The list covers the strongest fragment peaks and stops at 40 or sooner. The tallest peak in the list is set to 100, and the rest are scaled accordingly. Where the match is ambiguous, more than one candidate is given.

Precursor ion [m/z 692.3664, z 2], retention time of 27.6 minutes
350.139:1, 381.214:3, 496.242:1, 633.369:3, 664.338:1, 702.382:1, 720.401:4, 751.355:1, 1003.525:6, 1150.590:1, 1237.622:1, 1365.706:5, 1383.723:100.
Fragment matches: 381.214: y3 +FSK, 496.242: y4 +D, 664.338: y6 +PA, 751.355: y7 +S, 633.369: b5, 720.401: b6 +S, 1003.525: b9 +PAD, 1150.590: b10 +F, 1237.622: b11 +S, 702.382: b6-H2O, 1383.723: parent
Possible identities:
  RTVYISPADFSK | 99%
Formula: C63H98N16O19; Calculated monoisotopic mass: 1382.7194 Da; Precursor error: -0.8 ppm; Share of listed intensity explained: 96%; Bond coverage: 6 of 11; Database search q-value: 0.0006; Protein: TonB dependent receptor (CCNA_02743, A0A0H3C9W4); Residues: 340-351; Neutral mass: 1382.718 Da; Order not fixed by the main ion series: R1-I5, P7-A8

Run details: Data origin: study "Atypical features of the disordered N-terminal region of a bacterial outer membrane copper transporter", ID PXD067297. Organism(s): Caulobacter vibrioides NA1000. Sample conditions: strain: NA1000; medium: PYE. Proteins were digested with trypsin. Data were collected on timsTOF Pro.